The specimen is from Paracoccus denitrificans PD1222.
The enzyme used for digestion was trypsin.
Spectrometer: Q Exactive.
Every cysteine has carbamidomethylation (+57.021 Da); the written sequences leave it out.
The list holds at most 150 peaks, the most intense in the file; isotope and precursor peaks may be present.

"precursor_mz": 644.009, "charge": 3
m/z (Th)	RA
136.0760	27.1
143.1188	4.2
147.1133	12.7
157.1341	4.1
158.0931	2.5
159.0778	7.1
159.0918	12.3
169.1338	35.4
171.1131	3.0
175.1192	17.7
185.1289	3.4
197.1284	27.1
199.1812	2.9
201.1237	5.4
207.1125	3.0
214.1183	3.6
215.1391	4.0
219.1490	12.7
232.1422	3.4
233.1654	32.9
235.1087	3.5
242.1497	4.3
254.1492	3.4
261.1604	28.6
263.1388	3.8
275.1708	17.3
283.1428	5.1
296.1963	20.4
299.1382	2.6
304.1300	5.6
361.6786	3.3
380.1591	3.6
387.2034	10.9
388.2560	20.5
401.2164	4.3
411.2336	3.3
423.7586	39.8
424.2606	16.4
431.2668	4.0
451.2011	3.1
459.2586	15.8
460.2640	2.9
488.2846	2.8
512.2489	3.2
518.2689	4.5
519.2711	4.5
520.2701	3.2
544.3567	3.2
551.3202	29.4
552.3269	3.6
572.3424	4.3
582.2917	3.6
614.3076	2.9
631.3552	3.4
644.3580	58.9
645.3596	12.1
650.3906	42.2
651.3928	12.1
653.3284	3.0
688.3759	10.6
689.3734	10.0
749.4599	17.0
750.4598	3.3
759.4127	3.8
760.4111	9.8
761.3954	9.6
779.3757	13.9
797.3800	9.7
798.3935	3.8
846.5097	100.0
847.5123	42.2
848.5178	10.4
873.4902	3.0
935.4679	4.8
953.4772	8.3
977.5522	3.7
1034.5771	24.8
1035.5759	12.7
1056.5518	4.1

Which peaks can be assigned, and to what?
147.1133 y1 +K, 275.1708 y3 +GA, 388.2560 y4 +L, 551.3202 y5 +Y, 650.3906 y6 +V, 749.4599 y7 +V, 846.5097 y8 +P, 423.7586 y8++, 977.5522 y9 +M, 1034.5771 y10 +G, 261.1604 b2 +IF, 582.2917 b5 +YSA, 653.3284 b6 +A, 797.3800 b8 +SG, 953.4772 b10 +VG, 201.1237 y2-NH3, 779.3757 b8-H2O, 935.4679 b10-H2O, 233.1654 a2, 143.1188 int(LG-CO), 159.0778 int(SA), 169.1338 int(PV-CO), 171.1131 int(LG), 197.1284 int(PV), 214.1183 int(GVG), 242.1497 int(LGA), 263.1388 int(VY), 296.1963 int(PVV), 459.2586 int(PVVY), 572.3424 int(PVVYL), 136.0760 immonium Y, 424.2606 y8++ isotope, 460.2640 int(PVVY) isotope, 552.3269 y5 isotope, 651.3928 y6 isotope, 750.4598 y7 isotope, 847.5123 y8 isotope, 848.5178 y8 2nd isotope, 1035.5759 y10 isotope

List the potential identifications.
1) IFYSAASGVGMPVVYLGAK [99%]